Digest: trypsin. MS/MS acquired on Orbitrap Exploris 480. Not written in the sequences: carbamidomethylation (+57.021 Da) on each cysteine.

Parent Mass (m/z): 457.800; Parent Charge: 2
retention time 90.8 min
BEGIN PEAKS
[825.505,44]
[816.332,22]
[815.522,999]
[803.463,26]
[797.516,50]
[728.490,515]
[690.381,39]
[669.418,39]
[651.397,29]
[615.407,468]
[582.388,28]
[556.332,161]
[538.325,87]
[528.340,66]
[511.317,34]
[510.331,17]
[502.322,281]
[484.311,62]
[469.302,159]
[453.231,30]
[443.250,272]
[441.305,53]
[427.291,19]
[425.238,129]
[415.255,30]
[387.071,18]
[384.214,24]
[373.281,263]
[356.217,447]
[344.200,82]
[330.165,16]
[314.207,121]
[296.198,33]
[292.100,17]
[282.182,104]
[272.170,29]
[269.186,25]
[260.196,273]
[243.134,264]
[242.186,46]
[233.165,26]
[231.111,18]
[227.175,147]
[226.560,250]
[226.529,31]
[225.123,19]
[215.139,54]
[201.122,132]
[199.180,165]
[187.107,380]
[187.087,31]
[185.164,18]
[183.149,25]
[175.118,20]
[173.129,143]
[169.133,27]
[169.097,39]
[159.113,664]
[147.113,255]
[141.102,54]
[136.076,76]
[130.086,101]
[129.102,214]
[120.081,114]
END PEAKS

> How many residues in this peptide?
It has 8 residues.

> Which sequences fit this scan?
1. VSLLELLK (0.99)

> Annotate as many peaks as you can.
y1-H2O at 129.102; y1-NH3 at 130.086; y1 at 147.113; a2 at 159.113; b2-H2O at 169.097; int SL-CO at 173.129; b2 at 187.107; int LL-CO at 199.180; int SL at 201.122; int LE-CO at 215.139; int LE-H2O at 225.123; int LL at 227.175; y2-H2O at 242.186; int LE at 243.134; y2 at 260.196; b3-H2O at 282.182; int SLL-H2O at 296.198; int SLL at 314.207; int LLE at 356.217; y3 at 373.281; int SLLE at 443.250; int LLEL at 469.302; y4-H2O at 484.311; y4 at 502.322; y5 at 615.407; y6 at 728.490; y7-H2O at 797.516; y7 at 815.522

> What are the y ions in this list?
y1, y2, y3, y4, y5, y6 and y7.

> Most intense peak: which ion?
The signal at m/z 815.522 corresponds to y7, namely the last 7 residues (SLLELLK), charge 1+.